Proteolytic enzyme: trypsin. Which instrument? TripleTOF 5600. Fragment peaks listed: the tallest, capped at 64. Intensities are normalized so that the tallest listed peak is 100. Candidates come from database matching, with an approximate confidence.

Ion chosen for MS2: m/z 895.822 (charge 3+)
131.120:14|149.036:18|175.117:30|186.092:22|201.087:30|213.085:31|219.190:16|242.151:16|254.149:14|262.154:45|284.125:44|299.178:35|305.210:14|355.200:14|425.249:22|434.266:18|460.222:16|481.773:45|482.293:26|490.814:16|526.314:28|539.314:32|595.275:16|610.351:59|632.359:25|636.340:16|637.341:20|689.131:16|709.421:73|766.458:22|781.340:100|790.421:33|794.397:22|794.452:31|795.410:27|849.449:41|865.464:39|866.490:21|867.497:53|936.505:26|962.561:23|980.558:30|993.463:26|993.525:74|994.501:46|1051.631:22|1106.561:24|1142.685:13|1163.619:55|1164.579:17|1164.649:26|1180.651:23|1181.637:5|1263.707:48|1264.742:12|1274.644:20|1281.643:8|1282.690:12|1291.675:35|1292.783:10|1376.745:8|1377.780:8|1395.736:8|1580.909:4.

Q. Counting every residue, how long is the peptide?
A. Residue count: 24.

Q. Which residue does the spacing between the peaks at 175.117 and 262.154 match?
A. The gap is 87.037, which matches serine (S), residue mass 87.032.

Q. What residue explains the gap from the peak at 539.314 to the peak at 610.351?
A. With a residue mass of 71.037, alanine (A) matches the gap of 71.037.

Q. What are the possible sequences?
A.
  (+304.21)-SFAVGTLAETIQGLGAASAQFVSR, very strong

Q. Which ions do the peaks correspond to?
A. y1 (175.117), int AE (201.087), int IQ (242.151), y2 (262.154), b2 (539.314), b3 (610.351), y5 (636.340), y13-H2O++ (637.341), b4 (709.421), y8 (865.464), b6 (867.497), y9 (936.505), b7-H2O (962.561), b7 (980.558), y10 (993.525), y12 (1163.619), b9 (1180.651), b10-H2O (1263.707), y13-NH3 (1274.644), y13 (1291.675)

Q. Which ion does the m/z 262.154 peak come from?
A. The peak at m/z 262.154 belongs to y2, i.e. the last 2 residues (SR), charge 1+.

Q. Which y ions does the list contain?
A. y1, y2, y5, y8, y9, y10, y12 and y13.

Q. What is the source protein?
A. Importin-4 (IPO4, Q8TEX9), residues 876 to 899.

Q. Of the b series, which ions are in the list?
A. b2, b3, b4, b6, b7 and b9.